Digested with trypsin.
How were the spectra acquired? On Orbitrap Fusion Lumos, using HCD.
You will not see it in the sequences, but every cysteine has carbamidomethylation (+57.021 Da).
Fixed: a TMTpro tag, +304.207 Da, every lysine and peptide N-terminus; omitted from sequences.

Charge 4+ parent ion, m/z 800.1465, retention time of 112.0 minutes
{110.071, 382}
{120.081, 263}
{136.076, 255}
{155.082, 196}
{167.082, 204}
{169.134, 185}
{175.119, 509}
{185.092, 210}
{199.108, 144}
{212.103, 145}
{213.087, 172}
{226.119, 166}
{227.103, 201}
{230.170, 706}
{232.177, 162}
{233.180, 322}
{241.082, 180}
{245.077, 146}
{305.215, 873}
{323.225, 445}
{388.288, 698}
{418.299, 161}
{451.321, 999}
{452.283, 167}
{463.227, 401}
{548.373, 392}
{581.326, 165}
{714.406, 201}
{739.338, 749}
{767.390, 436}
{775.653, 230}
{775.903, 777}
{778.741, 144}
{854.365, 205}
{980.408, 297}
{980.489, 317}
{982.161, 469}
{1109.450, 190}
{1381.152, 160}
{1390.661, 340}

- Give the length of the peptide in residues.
  It contains 20 residues.

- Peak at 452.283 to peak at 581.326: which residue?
  They sit 129.043 apart, and that matches glutamate (E) (residue mass 129.043).

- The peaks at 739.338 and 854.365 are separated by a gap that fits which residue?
  Measured gap 115.027 versus residue mass 115.027: a match to aspartate (D).

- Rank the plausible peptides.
  FEADLKDKMEGS[+79.9663]DFESSGGR
Match confidence: very strong

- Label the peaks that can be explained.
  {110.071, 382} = ?
{120.081, 263} = immonium F
{136.076, 255} = ?
{155.082, 196} = ?
{167.082, 204} = ?
{169.134, 185} = ?
{175.119, 509} = y1
{185.092, 210} = ?
{199.108, 144} = ?
{212.103, 145} = ?
{213.087, 172} = ?
{226.119, 166} = ?
{227.103, 201} = ?
{230.170, 706} = ?
{232.177, 162} = ?
{233.180, 322} = ?
{241.082, 180} = ?
{245.077, 146} = ?
{305.215, 873} = whole tag
{323.225, 445} = ?
{388.288, 698} = ?
{418.299, 161} = ?
{451.321, 999} = ?
{452.283, 167} = b1
{463.227, 401} = y5
{548.373, 392} = ?
{581.326, 165} = b2
{714.406, 201} = b7++
{739.338, 749} = y7
{767.390, 436} = b4
{775.653, 230} = prec-H3PO4++++
{775.903, 777} = prec-H3PO4++++ 13C
{778.741, 144} = ?
{854.365, 205} = y8
{980.408, 297} = y10-H3PO4
{980.489, 317} = ?
{982.161, 469} = ?
{1109.450, 190} = y11-H3PO4
{1381.152, 160} = ?
{1390.661, 340} = ?

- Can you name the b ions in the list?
  b1, b2, b4 and b7.

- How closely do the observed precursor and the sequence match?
  The error is 0.0 ppm relative to the theoretical m/z of 800.1465.